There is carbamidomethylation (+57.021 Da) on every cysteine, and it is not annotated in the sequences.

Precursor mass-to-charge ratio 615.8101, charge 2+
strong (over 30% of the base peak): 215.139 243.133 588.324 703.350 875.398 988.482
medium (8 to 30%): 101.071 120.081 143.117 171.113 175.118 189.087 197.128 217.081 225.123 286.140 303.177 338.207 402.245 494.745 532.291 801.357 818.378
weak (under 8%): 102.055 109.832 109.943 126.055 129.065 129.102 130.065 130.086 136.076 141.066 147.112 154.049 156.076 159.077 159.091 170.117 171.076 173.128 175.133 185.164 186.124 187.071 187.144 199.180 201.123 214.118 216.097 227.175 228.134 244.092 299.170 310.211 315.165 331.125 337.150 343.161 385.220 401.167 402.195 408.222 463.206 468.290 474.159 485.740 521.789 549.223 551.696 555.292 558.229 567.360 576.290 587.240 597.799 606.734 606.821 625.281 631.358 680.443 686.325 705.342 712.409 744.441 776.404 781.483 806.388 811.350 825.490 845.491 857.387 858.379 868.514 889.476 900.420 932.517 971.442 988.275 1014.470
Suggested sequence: ELLGDDWVQR [very strong, 99%]
Modified residues: none
Chemical formula: C54H83N15O18
Calculated monoisotopic mass: 1229.6041 Da
Precursor mass error: +1.3 ppm
Intensity explained: 66%
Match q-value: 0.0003
Precursor neutral mass: 1229.606 Da
Stretches of unproven order: E1-L2
Annotation: y1 at 175.118; y2 at 303.177; y3 at 402.245; y4 at 588.324; y5 at 703.350; y6 at 818.378; y7 at 875.398; y8 at 988.482; y8(2+) at 494.745; b2 at 243.133; y3-17 at 385.220; y5-17 at 686.325; y6-17 at 801.357; y7-18 at 857.387; y7-17 at 858.379; y8-18(2+) at 485.740; b2-18 at 225.123; b3-18 at 338.207; b6-18 at 625.281; a1 at 102.055; a2 at 215.139; int LL-28 at 199.180; int LL at 227.175; int VQ at 228.134; int LGD at 286.140; int LGDD at 401.167; int GDDW at 474.159; imm Q at 101.071; imm W at 159.091
Likely also present: GLQSTLVPM[Oxidation]LR (2+), giving b2 at 171.113; b3 at 299.170; y4 at 532.291; y5 at 631.358; y6 at 744.441; y7 at 845.491; y8 at 932.517

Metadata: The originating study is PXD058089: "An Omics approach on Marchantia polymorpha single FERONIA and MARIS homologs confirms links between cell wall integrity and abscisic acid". The analysed material came from Marchantia polymorpha. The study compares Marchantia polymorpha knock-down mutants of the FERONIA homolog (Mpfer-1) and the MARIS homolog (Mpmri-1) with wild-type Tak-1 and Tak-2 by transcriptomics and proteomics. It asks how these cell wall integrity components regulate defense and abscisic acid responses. Sample details: run type: fraction series; material: thallus with rhizoids; pooled conditions: Tak-1, Tak-2, Mpfer-1, Mpmri-1; extract: strong cation exchange fractionation; fraction: SCX fraction 6. enzyme=trypsin. Precursors were fragmented using HCD; instrument: Q Exactive Plus.